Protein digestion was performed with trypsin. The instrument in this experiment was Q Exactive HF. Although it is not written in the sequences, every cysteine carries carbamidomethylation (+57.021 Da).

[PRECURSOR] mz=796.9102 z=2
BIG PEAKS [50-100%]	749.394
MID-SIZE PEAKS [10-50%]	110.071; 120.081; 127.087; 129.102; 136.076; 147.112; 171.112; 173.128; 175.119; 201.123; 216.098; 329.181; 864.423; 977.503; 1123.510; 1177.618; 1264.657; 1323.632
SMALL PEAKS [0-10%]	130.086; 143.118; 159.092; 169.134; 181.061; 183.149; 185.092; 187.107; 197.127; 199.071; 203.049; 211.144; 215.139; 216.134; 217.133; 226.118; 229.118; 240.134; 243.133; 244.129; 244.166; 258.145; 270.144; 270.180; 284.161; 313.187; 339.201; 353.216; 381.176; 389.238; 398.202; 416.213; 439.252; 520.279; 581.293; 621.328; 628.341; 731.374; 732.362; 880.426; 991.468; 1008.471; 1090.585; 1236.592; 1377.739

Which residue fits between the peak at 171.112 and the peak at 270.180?
They sit 99.068 apart, and that matches valine (V) (residue mass 99.068).

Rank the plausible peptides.
LGVSLDQMQTMLEK
Confidence: 90%

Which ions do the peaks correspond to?
y1-H2O = 129.102 | y1-NH3 = 130.086 | a2 = 143.118 | y1 = 147.112 | b2 = 171.112 | internal GVS-H2O = 226.118 | internal GVS = 244.129 | y2-H2O = 258.145 | b3 = 270.180 | b4-H2O = 339.201 | y3 = 389.238 | y4 = 520.279 | y5 = 621.328 | y6-H2O = 731.374 | y6-NH3 = 732.362 | y7 = 880.426 | y9 = 1123.510 | y10 = 1236.592 | y11 = 1323.632

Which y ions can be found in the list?
y1, y3, y4, y5, y7, y9, y10 and y11.

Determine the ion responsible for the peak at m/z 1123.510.
Ion y9 is the peak at m/z 1123.510: the last 9 residues (DQMQTMLEK), charge 1+.